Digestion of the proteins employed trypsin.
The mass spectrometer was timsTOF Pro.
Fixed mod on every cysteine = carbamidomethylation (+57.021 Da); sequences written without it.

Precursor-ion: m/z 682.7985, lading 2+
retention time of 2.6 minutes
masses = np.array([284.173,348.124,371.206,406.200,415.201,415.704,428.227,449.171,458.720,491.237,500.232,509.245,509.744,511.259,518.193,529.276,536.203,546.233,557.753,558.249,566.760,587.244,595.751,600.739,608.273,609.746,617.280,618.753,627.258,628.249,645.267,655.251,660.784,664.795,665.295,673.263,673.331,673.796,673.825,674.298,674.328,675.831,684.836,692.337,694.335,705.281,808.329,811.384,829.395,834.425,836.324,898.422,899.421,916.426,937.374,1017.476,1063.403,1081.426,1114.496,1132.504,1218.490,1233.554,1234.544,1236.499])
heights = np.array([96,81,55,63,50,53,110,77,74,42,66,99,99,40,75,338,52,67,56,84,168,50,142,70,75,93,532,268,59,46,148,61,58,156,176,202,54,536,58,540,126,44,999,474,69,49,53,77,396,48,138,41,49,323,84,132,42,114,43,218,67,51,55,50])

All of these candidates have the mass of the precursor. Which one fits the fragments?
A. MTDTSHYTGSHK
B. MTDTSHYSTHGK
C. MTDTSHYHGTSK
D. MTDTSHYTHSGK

MTDTSHYTGSHK, labeled A.

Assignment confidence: 99%
Identified fragments: y2 284.173, y3 371.206, y4 428.227, y5 529.276, y6 692.337, y7 829.395, y7^2 415.201, y8 916.426, y8^2 458.720, y9 1017.476, y9^2 509.245, y10 1132.504, y10^2 566.760, y11 1233.554, y11^2 617.280, b3 348.124, b4 449.171, b5 536.203, b6 673.263, b7 836.324, b8 937.374, b10 1081.426, b11 1218.490, b11^2 609.746, y5-H2O 511.259, y6-H2O 674.328, y7-H2O 811.384, y7-H2O^2 406.200, y8-H2O 898.422, y9-H2O^2 500.232, y10-H2O 1114.496, y10-H2O^2 557.753, y10-NH3^2 558.249, y11-H2O^2 608.273, b5-H2O 518.193, b6-H2O 655.251, b10-H2O 1063.403, b11-H2O^2 600.739, a6 645.267, a7 808.329, precursor-H2O^2 673.796, y7^2 iso1 415.704, y9^2 iso1 509.744, precursor-H2O^2 iso1 674.298